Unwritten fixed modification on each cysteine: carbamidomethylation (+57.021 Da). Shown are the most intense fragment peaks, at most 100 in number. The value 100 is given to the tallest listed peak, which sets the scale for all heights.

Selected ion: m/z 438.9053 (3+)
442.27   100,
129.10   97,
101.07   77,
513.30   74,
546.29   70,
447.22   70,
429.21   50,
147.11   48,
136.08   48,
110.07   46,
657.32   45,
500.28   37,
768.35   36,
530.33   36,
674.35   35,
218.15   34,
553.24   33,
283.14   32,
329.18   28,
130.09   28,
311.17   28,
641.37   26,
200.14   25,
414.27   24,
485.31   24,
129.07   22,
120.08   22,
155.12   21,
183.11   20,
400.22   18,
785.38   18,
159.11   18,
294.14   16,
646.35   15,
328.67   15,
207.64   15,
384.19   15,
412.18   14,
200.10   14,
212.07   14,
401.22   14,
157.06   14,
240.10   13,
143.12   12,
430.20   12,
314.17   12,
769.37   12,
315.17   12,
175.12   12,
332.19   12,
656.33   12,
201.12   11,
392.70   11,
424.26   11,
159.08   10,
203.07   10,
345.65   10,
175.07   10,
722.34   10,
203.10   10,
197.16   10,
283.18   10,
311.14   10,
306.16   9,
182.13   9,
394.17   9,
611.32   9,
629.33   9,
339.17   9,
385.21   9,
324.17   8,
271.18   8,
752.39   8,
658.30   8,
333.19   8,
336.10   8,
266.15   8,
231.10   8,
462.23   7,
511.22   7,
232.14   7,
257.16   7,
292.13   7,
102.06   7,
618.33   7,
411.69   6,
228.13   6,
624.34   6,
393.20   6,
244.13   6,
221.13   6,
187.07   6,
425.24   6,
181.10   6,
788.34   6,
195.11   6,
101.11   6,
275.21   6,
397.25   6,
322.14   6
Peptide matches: {"KAEIAQQVS(fo)NAK": "strong"}
Modifications: formylation on S9; Molecular formula: C55H95N17O20; Precursor mass error: +0.1 ppm; Matched intensity: 58%; Bond coverage: 10 of 11; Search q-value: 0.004; Taxon: Segatella baroniae; Measured neutral mass: 1313.694 Da
Identified fragments: 101.07 is immonium Q | 101.11 is a1+ | 102.06 is immonium E | 129.10 is y1-H2O+ | 130.09 is y1-NH3+ | 147.11 is y1+ | 182.13 is b2-H2O+ | 183.11 is b2-NH3+ | 200.10 is int(AQ) | 200.14 is b2+ | 201.12 is y2-NH3+ | 218.15 is y2+ | 228.13 is int(QV) | 257.16 is b5++ | 311.17 is b3-H2O+ | 314.17 is int(AEI) | 315.17 is y3-NH3+ | 328.67 is y6-H2O++ | 329.18 is b3+ | 332.19 is y3+ | 385.21 is int(AEIA) | 392.70 is y7-H2O++ | 393.20 is y7-NH3++ | 414.27 is a4+ | 424.26 is b4-H2O+ | 425.24 is b4-NH3+ | 429.21 is y4-H2O+ | 430.20 is y4-NH3+ | 442.27 is b4+ | 447.22 is y4+ | 485.31 is a5+ | 513.30 is b5+ | 546.29 is y5+ | 624.34 is b6-NH3+ | 641.37 is b6+ | 656.33 is y6-H2O+ | 657.32 is y6-NH3+ | 674.35 is y6+ | 752.39 is b7-NH3+ | 785.38 is y7-NH3+

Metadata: In terms of species, the sample is from Segatella baroniae B14. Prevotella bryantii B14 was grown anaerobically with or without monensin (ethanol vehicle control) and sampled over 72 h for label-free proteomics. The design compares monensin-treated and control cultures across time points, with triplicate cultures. The sample: strain: B14; material: cells; medium: M2-B. Cleavage enzyme: trypsin. Peptides were fragmented with HCD and the spectra were recorded on Q Exactive HF.